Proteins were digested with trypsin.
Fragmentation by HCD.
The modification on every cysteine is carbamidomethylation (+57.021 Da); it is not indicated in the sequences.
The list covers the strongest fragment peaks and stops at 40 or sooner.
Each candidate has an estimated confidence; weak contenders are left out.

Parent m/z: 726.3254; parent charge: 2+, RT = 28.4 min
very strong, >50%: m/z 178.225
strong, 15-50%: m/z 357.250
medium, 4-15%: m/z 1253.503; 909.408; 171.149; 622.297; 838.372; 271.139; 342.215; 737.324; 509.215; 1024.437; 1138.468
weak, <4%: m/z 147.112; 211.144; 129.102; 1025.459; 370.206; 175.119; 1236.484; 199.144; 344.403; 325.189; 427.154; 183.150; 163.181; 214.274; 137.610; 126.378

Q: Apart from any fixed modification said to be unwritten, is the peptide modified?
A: No modification to report.

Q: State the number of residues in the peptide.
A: Number of residues: 13.

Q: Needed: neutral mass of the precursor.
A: Using (m/z − 1.00728) × 2, the mass is 1450.636 Da.

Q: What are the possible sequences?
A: VVDNDATDLSCSR - 0.99

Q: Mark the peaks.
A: y1 at 175.119; y4 at 509.215; y5 at 622.297; y6 at 737.324; y7 at 838.372; y8 at 909.408; y9 at 1024.437; y10 at 1138.468; y11 at 1253.503; b2 at 199.144; y11-17 at 1236.484; a2 at 171.149

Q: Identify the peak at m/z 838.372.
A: For m/z 838.372, the assignment is y7: the last 7 residues (TDLSCSR), charge 1+.